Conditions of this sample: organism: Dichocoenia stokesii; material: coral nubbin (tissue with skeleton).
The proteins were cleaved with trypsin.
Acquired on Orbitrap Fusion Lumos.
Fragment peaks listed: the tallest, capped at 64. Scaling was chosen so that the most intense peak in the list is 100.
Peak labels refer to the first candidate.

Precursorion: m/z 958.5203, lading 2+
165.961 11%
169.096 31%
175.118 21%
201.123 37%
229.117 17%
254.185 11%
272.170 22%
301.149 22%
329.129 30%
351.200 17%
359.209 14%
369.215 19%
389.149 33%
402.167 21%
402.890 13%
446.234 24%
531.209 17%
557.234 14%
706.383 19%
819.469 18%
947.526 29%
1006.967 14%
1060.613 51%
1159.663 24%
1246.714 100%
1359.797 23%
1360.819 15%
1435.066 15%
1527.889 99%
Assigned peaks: y1 175.118, y2 272.170, y4 446.234, y6 706.383, y7 819.469, y8 947.526, y9 1060.613, y11 1246.714, y12 1359.797, y14 1527.889, b2 229.117, b3 389.149, b5 557.234, a2 201.123, internal PA 169.096, internal C(cam)PA 329.129, internal PAIS 369.215
Ranking: {"DLC(cam)PAISVLQLFLSSPR": "99%"}
Formula: C86H142N22O25S | Monoisotopic mass: 1915.0237 Da | Error: +1.2 ppm | Cleavages seen: 11 of 16 | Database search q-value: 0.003 | Neutral mass: 1915.026 Da | Order taken from the database: D1-L2, P4-A5, S7-V8, F12-L13